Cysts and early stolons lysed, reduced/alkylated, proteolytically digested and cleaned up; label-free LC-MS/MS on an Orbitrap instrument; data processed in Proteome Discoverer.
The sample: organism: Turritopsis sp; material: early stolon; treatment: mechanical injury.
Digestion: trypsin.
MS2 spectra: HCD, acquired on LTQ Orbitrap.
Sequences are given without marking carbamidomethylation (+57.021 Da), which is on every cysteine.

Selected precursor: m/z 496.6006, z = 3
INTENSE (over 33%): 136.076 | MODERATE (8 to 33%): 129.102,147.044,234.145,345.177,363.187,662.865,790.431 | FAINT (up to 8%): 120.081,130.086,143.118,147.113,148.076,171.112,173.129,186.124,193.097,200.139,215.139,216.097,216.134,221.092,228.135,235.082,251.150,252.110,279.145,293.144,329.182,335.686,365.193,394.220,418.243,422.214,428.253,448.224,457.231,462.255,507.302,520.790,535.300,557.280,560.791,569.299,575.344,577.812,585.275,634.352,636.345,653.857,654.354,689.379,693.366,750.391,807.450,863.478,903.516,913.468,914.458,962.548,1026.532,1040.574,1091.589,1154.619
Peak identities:
- y1 +K, 147.113
- y2 +S, 234.145
- y3 +E, 363.187
- y4 +V, 462.255
- y5 +L, 575.344
- y6 +N, 689.379
- y7 +T, 790.431
- y8 +I, 903.516
- y9 +H, 1040.574
- y9²⁺, 520.790
- y10 +N, 1154.619
- y10²⁺, 577.812
- y11²⁺ +I, 634.352
- y12²⁺ +G, 662.865
- b2 +YG, 221.092
- b4 +IN, 448.224
- b5 +H, 585.275
- b5²⁺, 293.144
- b8²⁺ +ITN, 457.231
- b9 +L, 1026.532
- y1-H2O, 129.102
- y1-NH3, 130.086
- y2-H2O, 216.134
- y3-H2O, 345.177
- y10-NH3²⁺, 569.299
- y12-H2O²⁺, 653.857
- y12-NH3²⁺, 654.354
- a2, 193.097
- a5, 557.280
- int GI-CO, 143.118
- int GI, 171.112
- int IN-CO, 200.139
- int IT, 215.139
- int TN, 216.097
- int IN, 228.135
- int HI, 251.150
- int NH, 252.110
- int ITN, 329.182
- int INH, 365.193
- int GINH, 422.214
- int TNLV, 428.253
- Imm-Y, 136.076
Proposed peptide: YGINHITNLVESK
Conf.: 0.99
Runners-up: none
Chemical formula: C66H106N18O21
Precursor mass error: +1.3 ppm
Intensity explained: 83%
Bonds covered: 12 of 12
Neutral mass: 1486.780 Da
Stretches of unproven order: none